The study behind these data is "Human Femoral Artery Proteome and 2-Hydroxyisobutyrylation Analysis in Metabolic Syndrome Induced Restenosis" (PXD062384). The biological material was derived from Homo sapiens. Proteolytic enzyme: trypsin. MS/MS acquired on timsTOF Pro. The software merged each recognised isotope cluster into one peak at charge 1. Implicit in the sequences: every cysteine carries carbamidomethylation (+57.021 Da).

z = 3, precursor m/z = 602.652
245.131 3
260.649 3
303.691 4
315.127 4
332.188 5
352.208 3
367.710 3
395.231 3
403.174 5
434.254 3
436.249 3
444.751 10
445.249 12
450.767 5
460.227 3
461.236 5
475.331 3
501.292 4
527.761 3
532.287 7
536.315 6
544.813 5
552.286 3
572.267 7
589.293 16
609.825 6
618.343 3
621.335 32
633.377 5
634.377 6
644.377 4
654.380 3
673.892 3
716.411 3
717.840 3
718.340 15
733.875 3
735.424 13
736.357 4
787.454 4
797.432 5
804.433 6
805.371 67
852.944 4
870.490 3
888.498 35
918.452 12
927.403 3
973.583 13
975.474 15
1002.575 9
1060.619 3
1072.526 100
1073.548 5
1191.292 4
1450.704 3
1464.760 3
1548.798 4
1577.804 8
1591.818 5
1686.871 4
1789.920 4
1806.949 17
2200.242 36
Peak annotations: 332.19: y3+ +GQK, 461.24: y4+ +E, 589.29: y5+ +Q, 718.34: y6+ +E, 805.37: y7+ +S, 918.45: y8+ +L, 975.47: y9+ +G, 1072.53: y10+ +P, 804.43: y15++, 852.94: y16++ +P, 621.34: b6+, 367.71: b7++ +L, 888.50: b9+ +PG, 444.75: b9++, 501.29: b10++ +L, 544.81: b11++ +S, 572.27: y5-NH3+, 527.76: y10-H2O++, 1686.87: y16-H2O+, 395.23: b4-H2O+, 532.29: b5-H2O+, 716.41: b7-H2O+, 870.49: b9-H2O+
Peptide candidates:
1. TPLTHALPGLSEQEGQK - 0.99
Chemical formula: C78H128N22O27 | Calculated monoisotopic mass: 1804.9319 Da | Intensity explained: 61% | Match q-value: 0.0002 | From protein: Glypican-1 (GPC1, P35052) | Residues: 512-528 | Protein's organism: Homo sapiens